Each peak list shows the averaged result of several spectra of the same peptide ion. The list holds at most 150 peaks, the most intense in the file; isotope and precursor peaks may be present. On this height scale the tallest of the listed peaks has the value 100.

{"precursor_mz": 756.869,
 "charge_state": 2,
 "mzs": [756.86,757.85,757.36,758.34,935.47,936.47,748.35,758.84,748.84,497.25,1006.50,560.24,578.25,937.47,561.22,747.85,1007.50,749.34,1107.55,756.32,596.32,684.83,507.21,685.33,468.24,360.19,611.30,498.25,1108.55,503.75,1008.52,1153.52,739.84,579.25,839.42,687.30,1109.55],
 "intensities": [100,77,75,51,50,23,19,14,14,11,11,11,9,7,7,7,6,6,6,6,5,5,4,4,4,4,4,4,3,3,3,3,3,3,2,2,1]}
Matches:
  GSFNTAPNQVHANR	very strong
Elemental formula: C63H97N23O21 | Matched intensity: 73% | Backbone bonds with an ion: 8 of 13 | Order not fixed by the main ion series: G1-S2, P7-Q9, A12-R14
Fragment matches: 360.19 (y3) | 468.24 (y8^2) | 497.25 (y4) | 498.25 (y4 iso1) | 503.75 (y9^2) | 507.21 (b5) | 560.24 (b6-H2O) | 561.22 (b6-NH3) | 578.25 (b6) | 579.25 (b6 iso1) | 596.32 (y5) | 611.30 (y11^2) | 684.83 (y12^2) | 685.33 (y12^2 iso1) | 747.85 (prec-H2O^2) | 748.35 (prec-NH3^2) | 748.84 (prec-NH3^2 iso1) | 749.34 (prec-NH3^2 iso2) | 756.86 (prec^2) | 757.36 (prec^2 iso1) | 935.47 (y8) | 936.47 (y8 iso1) | 937.47 (y8 iso2) | 1006.50 (y9) | 1007.50 (y9 iso1) | 1008.52 (y9 iso2) | 1107.55 (y10) | 1108.55 (y10 iso1) | 1109.55 (y10 iso2) | 1153.52 (b11)

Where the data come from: Species of origin: Zea mays. The fragments were produced by CID.